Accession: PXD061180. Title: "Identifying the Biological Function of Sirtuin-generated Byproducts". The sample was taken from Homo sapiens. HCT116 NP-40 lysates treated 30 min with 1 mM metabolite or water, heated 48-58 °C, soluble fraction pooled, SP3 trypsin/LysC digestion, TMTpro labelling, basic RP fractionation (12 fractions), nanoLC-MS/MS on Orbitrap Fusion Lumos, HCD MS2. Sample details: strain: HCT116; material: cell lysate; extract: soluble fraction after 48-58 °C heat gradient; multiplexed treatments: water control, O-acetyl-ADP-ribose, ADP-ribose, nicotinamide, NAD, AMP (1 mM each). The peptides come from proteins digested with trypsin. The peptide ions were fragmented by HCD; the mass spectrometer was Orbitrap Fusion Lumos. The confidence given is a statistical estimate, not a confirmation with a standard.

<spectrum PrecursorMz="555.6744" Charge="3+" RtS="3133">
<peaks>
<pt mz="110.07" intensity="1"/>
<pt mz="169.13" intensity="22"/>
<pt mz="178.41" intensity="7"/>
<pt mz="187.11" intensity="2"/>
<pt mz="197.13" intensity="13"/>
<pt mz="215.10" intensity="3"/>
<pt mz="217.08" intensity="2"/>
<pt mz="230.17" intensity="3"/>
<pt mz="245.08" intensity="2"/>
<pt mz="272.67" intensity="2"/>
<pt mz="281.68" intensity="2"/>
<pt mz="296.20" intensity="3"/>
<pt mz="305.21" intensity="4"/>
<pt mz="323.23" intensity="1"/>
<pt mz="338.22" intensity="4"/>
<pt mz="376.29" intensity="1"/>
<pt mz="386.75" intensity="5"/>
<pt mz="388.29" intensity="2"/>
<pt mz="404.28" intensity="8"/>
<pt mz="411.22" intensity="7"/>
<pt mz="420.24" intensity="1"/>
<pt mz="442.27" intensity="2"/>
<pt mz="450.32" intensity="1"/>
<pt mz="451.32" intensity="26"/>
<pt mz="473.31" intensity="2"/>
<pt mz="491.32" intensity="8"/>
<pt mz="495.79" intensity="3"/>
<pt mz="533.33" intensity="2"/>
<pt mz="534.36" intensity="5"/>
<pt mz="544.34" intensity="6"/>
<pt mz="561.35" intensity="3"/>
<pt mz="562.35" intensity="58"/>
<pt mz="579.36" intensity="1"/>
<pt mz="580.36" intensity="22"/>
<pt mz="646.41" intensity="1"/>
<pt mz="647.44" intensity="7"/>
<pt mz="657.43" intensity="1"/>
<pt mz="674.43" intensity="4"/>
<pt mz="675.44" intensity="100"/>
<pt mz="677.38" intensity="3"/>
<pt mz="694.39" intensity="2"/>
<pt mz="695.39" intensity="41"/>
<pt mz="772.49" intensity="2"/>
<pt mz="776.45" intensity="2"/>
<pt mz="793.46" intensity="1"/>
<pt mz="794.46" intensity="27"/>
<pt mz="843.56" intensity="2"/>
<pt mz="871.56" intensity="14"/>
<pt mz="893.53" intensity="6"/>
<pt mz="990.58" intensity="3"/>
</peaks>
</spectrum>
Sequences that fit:
1. (+304.21)-VSALPVVDEK(+304.21): 99%
Error: +0.5 ppm
Cleavages seen: 9 of 9
Protein: 5'-AMP-activated protein kinase subunit gamma-1 (PRKAG1, P54619)
Protein's organism: Homo sapiens
Neutral mass: 1664.001 Da
Peak annotations:
169.13: internal PV-CO
187.11: internal VD-CO
197.13: internal PV
215.10: internal VD
217.08: internal DE-CO
245.08: internal DE
281.68: y(2)-H2O^2+
296.20: internal PVV
305.21: intact tag
376.29: a(1)
404.28: b(1)
411.22: internal PVVD
451.32: y(1)
473.31: b(2)-H2O
491.32: b(2)
495.79: y(6)^2+
534.36: a(3)
544.34: b(3)-H2O
562.35: b(3)
580.36: y(2)
647.44: a(4)
657.43: b(4)-H2O
675.44: b(4)
677.38: y(3)-H2O
695.39: y(3)
772.49: b(5)
776.45: y(4)-H2O
794.46: y(4)
843.56: a(6)
871.56: b(6)
893.53: y(5)
990.58: y(6)